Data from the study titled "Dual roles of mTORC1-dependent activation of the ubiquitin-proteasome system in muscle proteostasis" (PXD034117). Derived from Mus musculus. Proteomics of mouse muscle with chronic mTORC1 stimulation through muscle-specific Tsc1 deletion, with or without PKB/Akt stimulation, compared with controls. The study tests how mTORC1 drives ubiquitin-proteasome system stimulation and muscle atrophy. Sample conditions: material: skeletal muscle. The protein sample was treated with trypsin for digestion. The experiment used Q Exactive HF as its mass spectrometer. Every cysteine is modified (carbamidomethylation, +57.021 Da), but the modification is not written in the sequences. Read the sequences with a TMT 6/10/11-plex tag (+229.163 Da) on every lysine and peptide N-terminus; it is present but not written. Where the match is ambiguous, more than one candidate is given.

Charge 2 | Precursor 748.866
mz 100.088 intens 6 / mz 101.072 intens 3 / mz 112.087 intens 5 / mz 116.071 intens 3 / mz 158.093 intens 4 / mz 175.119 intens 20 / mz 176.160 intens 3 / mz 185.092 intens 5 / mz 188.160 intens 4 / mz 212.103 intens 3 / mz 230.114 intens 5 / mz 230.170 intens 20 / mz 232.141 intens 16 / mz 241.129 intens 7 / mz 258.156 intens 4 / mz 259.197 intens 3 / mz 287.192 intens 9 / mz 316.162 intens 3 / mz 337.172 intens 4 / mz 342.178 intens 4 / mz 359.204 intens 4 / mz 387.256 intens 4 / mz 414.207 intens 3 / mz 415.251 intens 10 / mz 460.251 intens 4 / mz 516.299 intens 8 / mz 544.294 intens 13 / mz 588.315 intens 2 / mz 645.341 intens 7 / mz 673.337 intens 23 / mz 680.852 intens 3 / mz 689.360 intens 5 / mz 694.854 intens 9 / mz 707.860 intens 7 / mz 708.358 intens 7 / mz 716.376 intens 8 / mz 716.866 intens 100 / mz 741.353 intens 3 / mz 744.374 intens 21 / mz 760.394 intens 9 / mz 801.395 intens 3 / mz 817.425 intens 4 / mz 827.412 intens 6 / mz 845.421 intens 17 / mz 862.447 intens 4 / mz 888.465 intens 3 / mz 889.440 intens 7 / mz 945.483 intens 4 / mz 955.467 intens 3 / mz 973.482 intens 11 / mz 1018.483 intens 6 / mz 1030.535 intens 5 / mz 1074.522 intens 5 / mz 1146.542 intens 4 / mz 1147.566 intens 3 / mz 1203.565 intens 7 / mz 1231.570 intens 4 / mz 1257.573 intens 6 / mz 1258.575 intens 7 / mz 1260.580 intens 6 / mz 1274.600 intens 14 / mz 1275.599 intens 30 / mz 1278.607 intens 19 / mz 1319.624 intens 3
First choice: GQEEATQTTM[Oxidation]R (prob. 99%)
Modifications: oxidation on M10; Theoretical neutral mass: 1495.7140 Da; Share of listed intensity explained: 63%; Backbone bonds with an ion: 9 of 10; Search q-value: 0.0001; From protein: Xin actin-binding repeat-containing protein 1 (Xirp1, O70373); Location: 170-180; Protein's organism: Mus musculus; Precursor neutral mass: 1495.717 Da; Stretches of unproven order: T9-M10
Annotated peaks: 101.07: imm(Q), 112.09: imm(R-NH3), 158.09: y1-NH3, 175.12: y1, 230.17: cleaved tag, 258.16: y2-CH4SO, 259.20: a1, 287.19: b1, 359.20: y3-CH4SO, 387.26: a2, 415.25: b2, 460.25: y4-CH4SO, 516.30: a3, 544.29: b3, 588.32: y5-CH4SO, 645.34: a4, 673.34: b4, 689.36: y6-CH4SO, 716.38: a5, 716.87: precursor-CH4SO^2, 744.37: b5, 760.39: y7-CH4SO, 817.43: a6, 827.41: b6-H2O, 845.42: b6, 889.44: y8-CH4SO, 945.48: a7, 955.47: b7-H2O, 973.48: b7, 1018.48: y9-CH4SO, 1074.52: b8, 1146.54: y10-CH4SO